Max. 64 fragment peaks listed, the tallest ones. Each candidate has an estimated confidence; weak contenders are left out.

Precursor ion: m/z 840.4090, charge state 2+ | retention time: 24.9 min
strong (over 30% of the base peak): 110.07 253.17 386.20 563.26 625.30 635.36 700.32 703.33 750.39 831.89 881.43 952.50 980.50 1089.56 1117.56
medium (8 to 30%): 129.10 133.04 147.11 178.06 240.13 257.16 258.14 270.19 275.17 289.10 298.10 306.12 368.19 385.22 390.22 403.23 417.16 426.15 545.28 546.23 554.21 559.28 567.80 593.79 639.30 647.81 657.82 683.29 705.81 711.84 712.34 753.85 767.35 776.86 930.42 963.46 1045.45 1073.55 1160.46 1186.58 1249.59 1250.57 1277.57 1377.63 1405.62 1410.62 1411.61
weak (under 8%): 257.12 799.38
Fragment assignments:
b6: 750.39
b8: 980.50
y4: 563.26
b5: 635.36
b9: 1117.56
a8: 952.50
y5: 700.32
Imm-H: 110.07
b7: 881.43
b2-17: 253.17
b11(2+): 703.33
a9: 1089.56
y3-17: 386.20
parent-17(2+): 831.89
y2-18: 257.16
b10(2+): 639.30
b12(2+): 767.35
y3-18: 385.22
b2: 270.19
b9(2+): 559.28
y2-17: 258.14
y8: 1045.45
int HC(cam): 298.10
y7: 930.42
y11: 1410.62
y2: 275.17
int C(cam)Q: 289.10
y4-17: 546.23
y3: 403.23
int HC(cam)QQ: 554.21
y1-18: 129.10
int C(cam)QQ: 417.16
int HC(cam)Q: 426.15
y11(2+): 705.81
Imm-C(cam): 133.04
y1: 147.11
y5-17: 683.29
b3-17: 390.22
int QQ: 257.12
y6: 799.38
Peptide candidates:
1. IRHLDDMVHC(cam)QQK | 0.99
PTMs: carbamidomethylation on C10
Chemical formula: C69H114N24O21S2
Mass error: +0.2 ppm
Share of listed intensity explained: 80%
Cleavages seen: 9 of 12
Protein match: Myocardial zonula adherens protein (MYZAP, P0CAP1)
Position in protein: 353-365
Protein's organism: Homo sapiens
Precursor neutral mass: 1678.803 Da

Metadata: Species sampled: Homo sapiens. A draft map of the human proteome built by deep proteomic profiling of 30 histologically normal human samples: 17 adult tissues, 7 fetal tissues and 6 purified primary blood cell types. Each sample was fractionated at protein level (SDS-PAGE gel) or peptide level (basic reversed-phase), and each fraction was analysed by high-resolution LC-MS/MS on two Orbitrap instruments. Sample conditions: clinical group: histologically normal; time: adult; material: urinary bladder; extract: basic reversed-phase peptide fractionation; method: basic reversed-phase fractionation, LTQ Orbitrap Elite; fraction: 09. Digestion protease: trypsin. Fragment ions were generated by HCD.